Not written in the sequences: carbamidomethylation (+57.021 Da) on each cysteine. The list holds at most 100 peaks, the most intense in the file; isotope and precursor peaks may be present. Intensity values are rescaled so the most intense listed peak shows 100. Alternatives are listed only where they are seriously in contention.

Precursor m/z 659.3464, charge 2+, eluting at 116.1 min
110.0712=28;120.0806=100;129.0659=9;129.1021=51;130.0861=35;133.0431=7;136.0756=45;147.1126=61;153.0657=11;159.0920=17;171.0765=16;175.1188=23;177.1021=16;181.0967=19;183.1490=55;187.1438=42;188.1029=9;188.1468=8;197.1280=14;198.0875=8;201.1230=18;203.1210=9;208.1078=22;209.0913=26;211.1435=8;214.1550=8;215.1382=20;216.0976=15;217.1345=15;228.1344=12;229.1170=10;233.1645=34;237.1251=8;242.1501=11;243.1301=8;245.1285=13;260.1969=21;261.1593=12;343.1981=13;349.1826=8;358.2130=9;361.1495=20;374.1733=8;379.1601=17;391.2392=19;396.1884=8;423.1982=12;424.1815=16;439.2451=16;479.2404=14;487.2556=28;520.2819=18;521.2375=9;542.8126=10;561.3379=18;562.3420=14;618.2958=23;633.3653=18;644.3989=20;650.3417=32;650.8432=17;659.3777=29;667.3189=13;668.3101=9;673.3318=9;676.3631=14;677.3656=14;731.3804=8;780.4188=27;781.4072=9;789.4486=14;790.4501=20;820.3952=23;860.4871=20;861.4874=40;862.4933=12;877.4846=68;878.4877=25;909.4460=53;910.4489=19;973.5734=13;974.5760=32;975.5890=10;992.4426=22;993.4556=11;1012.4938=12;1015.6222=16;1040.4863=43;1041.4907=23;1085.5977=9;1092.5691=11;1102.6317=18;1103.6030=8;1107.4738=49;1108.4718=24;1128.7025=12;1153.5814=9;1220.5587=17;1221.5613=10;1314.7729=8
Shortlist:
  QPTNPFLEMIK	99%
Modified residues: none
Calculated monoisotopic mass: 1316.6799 Da
Matched intensity: 41%
Bonds covered: 7 of 10
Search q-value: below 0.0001
Organism: Mus musculus
Measured neutral mass: 1316.678 Da
Residues whose order the peaks leave open: Q1-P2, T3-N4, P5-F6
Labelled peaks:
147.1126,y1 +K
260.1969,y2 +I
391.2392,y3 +M
520.2819,y4 +E
633.3653,y5 +L
877.4846,y7 +PF
439.2451,y7 2+
1092.5691,y9 +TN
129.1021,y1-H2O
130.0861,y1-NH3
487.2556,y8-H2O 2+
208.1078,b2-H2O
209.0913,b2-NH3
423.1982,b4-H2O
424.1815,b4-NH3
521.2375,b5-NH3
667.3189,b6-H2O
668.3101,b6-NH3
909.4460,b8-H2O
1040.4863,b9-H2O
1153.5814,b10-H2O
650.3417,prec-H2O 2+
358.2130,int PFL
374.1733,int LEM
618.2958,int PFLEM
731.3804,int PFLEMI
120.0806,imm(F)
650.8432,prec-H2O 2+ isotope
878.4877,y7 isotope
910.4489,b8-H2O isotope
1041.4907,b9-H2O isotope
Likely also present: TLQLALDLVSSR (2+, m/z 658.38): y1 175.1188, b2 215.1382, b3 343.1981, y3 349.1826, y5 561.3379, y6 676.3631, y7 789.4486, y8 860.4871, y9 973.5734

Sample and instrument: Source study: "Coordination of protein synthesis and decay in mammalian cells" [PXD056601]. Organism: Mus musculus. Cleavage enzyme: trypsin. Recorded with HCD fragmentation (instrument: Orbitrap Exploris 480).